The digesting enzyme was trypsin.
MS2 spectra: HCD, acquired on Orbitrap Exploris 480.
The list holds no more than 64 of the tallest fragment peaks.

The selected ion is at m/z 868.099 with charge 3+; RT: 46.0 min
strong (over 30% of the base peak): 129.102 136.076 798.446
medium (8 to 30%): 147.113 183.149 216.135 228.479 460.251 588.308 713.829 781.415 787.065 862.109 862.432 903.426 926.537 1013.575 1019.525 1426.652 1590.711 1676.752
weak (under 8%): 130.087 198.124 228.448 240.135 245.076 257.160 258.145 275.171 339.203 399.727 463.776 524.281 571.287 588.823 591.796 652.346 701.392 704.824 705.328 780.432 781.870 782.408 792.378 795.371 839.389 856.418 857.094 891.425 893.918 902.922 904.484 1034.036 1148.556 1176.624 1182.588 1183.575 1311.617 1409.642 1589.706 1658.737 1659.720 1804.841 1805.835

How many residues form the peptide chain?
21 residues long.

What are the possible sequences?
EDYKVRIDEYDYSKPIQGQQK - very strong, 99%

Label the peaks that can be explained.
129.102 y1-H2O, 130.087 y1-NH3, 136.076 immonium Y, 147.113 y1, 198.124 int SK-H2O, 216.135 int SK, 245.076 b2, 257.160 y2-H2O, 258.145 y2-NH3, 275.171 y2, 339.203 int PIQ, 399.727 y7++, 460.251 y4, 463.776 y8++, 524.281 int PIQGQ, 571.287 y5-NH3, 588.308 y5, 588.823 y10++, 701.392 y6, 704.824 b11-H2O++, 705.328 b11-H2O++ isotope, 713.829 b11++, 781.415 y7-NH3, 792.378 y13++, 795.371 b12++, 798.446 y7, 862.432 precursor-NH3+++, 893.918 b14-H2O++, 902.922 b14++, 903.426 b14++ isotope, 904.484 b7, 926.537 y8, 1013.575 y9, 1019.525 b8, 1034.036 y17++, 1148.556 b9, 1176.624 y10, 1311.617 b10, 1409.642 b11-NH3, 1426.652 b11, 1589.706 b12, 1590.711 b12 isotope, 1658.737 b13-H2O, 1659.720 b13-NH3, 1676.752 b13, 1804.841 b14, 1805.835 b14 isotope

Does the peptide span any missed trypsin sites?
2 skipped, after K4 and R6.

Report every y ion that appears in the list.
y1, y2, y4, y5, y6, y7, y8, y9, y10, y13 and y17.